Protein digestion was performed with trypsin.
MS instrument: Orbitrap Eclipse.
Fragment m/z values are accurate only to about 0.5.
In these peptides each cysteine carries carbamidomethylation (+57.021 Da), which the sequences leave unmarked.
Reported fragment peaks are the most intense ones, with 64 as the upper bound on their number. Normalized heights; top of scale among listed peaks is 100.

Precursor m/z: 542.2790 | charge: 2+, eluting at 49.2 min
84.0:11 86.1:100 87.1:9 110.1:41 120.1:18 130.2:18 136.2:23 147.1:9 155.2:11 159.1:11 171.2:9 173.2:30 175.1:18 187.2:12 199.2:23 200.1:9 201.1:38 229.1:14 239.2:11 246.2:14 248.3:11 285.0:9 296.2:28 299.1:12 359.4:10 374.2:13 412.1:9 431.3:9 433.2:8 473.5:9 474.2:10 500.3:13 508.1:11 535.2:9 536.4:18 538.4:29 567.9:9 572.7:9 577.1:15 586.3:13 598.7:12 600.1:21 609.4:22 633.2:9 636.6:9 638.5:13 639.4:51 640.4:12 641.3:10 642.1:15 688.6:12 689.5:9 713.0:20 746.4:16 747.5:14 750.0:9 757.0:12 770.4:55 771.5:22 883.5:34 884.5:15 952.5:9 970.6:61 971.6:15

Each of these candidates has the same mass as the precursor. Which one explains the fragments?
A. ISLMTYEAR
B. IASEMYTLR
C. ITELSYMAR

(A)

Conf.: confident, 99%
Interpreted peaks:
970.6 y8
770.4 y6
639.4 y5
201.1 b2
883.5 y7
173.2 a2
538.4 y4
296.2 b3-H2O
136.2 imm Y
771.5 y6 13C
175.1 y1
884.5 y7 13C
971.6 y8 13C
246.2 y2
640.4 y5 13C
952.5 y8-H2O